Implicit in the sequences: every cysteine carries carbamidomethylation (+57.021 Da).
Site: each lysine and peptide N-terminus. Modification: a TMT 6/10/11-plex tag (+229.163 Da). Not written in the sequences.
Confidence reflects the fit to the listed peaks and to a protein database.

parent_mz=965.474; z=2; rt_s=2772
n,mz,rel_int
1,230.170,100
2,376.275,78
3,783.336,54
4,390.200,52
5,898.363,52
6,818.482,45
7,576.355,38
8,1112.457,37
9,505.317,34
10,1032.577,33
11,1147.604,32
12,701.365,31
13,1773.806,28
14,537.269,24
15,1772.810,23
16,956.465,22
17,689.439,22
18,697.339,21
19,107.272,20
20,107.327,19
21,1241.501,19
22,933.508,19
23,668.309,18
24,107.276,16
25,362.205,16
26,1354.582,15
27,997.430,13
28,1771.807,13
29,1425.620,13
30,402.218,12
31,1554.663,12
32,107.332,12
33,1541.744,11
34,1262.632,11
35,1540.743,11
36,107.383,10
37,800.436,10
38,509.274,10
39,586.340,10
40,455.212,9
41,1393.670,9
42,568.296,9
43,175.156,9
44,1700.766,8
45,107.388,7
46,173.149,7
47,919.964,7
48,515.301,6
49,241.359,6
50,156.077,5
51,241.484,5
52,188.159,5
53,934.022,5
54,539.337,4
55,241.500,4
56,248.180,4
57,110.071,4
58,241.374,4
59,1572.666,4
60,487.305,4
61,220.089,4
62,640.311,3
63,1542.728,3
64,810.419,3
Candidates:
- CFMDDVDELAEK - secure
Theoretical neutral mass: 1928.9265 Da
Bond coverage: 11 of 11
Residues the ladder does not order: none
Fragment assignments:
* 230.170 = intact tag
* 362.205 = a_1+
* 376.275 = y_1+
* 390.200 = b_1+
* 487.305 = y_2-H2O+
* 505.317 = y_2+
* 509.274 = a_2+
* 537.269 = b_2+
* 576.355 = y_3+
* 640.311 = a_3+
* 668.309 = b_3+
* 689.439 = y_4+
* 697.339 = y_10++
* 783.336 = b_4+
* 818.482 = y_5+
* 898.363 = b_5+
* 933.508 = y_6+
* 956.465 = p-H2O++
* 997.430 = b_6+
* 1032.577 = y_7+
* 1112.457 = b_7+
* 1147.604 = y_8+
* 1241.501 = b_8+
* 1262.632 = y_9+
* 1354.582 = b_9+
* 1393.670 = y_10+
* 1425.620 = b_10+
* 1540.743 = y_11+
* 1541.744 = y_11+ 13C
* 1554.663 = b_11+

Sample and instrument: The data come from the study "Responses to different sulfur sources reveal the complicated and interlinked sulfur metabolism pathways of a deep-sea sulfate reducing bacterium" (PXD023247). The sample is from Oceanidesulfovibrio marinus. The sample: run type: fraction series; strain: CS1; material: cells. Proteolysis was carried out with trypsin. Which instrument and fragmentation? Q Exactive Plus and HCD.